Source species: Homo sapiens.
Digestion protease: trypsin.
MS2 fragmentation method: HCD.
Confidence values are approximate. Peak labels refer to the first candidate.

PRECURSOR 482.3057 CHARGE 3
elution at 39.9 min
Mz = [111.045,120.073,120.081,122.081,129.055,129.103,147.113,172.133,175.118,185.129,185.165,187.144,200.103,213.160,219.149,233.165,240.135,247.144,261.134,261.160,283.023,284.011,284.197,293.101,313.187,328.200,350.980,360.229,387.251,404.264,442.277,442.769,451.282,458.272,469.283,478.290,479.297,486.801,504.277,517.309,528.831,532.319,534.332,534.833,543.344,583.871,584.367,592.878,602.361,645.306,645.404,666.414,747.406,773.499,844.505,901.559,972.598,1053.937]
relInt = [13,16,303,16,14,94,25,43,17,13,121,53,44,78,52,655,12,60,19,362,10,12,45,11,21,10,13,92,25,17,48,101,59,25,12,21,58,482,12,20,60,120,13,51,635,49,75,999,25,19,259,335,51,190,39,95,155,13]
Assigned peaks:
- immonium F, 120.08
- y1-H2O, 129.10
- y1, 147.11
- internal-IA, 185.13
- internal-VI-CO, 185.17
- internal-AQ, 200.10
- internal-VI, 213.16
- internal-FV-CO, 219.15
- a2, 233.17
- internal-FV, 247.14
- b2, 261.16
- internal-VIA, 284.20
- internal-IAQ, 313.19
- internal-AQK, 328.20
- b3, 360.23
- y6^2, 387.25
- y3, 404.26
- y7-H2O^2, 442.28
- y7-NH3^2, 442.77
- y7^2, 451.28
- y8-NH3^2, 478.29
- y8^2, 486.80
- y4, 532.32
- y9-NH3^2, 534.83
- y9^2, 543.34
- y10-H2O^2, 583.87
- y10-NH3^2, 584.37
- y10^2, 592.88
- y5, 645.40
- y11^2, 666.41
- y6, 773.50
- y7, 901.56
- y8, 972.60
ID: LFVIAQKIQTRK
Estimated confidence: 99%
Competing matches: none
PTMs: none
Formula: C67H117N19O16
Precursor error: +1.9 ppm
Cleavages seen: 10 of 11